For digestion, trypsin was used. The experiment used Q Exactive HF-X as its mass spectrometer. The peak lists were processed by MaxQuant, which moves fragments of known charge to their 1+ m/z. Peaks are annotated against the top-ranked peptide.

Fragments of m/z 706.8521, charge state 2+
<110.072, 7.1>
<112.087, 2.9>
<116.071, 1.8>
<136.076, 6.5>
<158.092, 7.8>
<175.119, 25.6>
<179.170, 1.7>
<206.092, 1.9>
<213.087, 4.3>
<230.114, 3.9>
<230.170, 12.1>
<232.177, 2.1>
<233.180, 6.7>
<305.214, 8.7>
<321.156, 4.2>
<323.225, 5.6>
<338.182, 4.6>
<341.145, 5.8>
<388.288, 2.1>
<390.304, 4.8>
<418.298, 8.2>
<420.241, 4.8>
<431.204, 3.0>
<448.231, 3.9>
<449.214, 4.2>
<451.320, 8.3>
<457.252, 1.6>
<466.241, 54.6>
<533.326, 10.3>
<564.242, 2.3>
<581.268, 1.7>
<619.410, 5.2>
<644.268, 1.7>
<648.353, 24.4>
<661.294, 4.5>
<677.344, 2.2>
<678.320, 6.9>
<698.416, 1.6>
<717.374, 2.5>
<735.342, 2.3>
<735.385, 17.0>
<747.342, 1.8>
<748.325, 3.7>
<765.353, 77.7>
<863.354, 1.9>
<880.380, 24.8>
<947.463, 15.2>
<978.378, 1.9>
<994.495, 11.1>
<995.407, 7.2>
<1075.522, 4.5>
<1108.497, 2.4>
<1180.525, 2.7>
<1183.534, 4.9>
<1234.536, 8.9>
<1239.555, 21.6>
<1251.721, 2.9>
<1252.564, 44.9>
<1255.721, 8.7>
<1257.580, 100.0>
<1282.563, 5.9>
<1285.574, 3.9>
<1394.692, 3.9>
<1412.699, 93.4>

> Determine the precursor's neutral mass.
With 1.00728 as the proton mass, (m/z − 1.00728) × 2 = 1411.690 Da.

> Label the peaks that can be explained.
y1+ +R	175.119
y2+ +Y	338.182
y3+ +Q	466.241
y4+ +D	581.268
y5+ +P	678.320
y6+ +S	765.353
y7+ +D	880.380
y8+ +D	995.407
b1+ +(tmtpro)-L	418.298
b2+ +D	533.326
b3+ +D	648.353
b4+ +S	735.385
b6+ +PD	947.463
b7+ +Q	1075.522
y1-NH3+	158.092
y2-NH3+	321.156
y3-H2O+	448.231
y3-NH3+	449.214
y4-NH3+	564.242
y5-NH3+	661.294
y6-H2O+	747.342
y6-NH3+	748.325
y7-NH3+	863.354
y8-NH3+	978.378
b4-H2O+	717.374
a1+	390.304
p+	1412.699
internal PD	213.087
internal PDQ	341.145
immonium R-NH3	112.087
immonium Y	136.076
intact tag	305.214

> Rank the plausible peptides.
(tmtpro)-LDDSPDQYR
How sure: almost certain

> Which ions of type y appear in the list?
y1, y2, y3, y4, y5, y6, y7 and y8.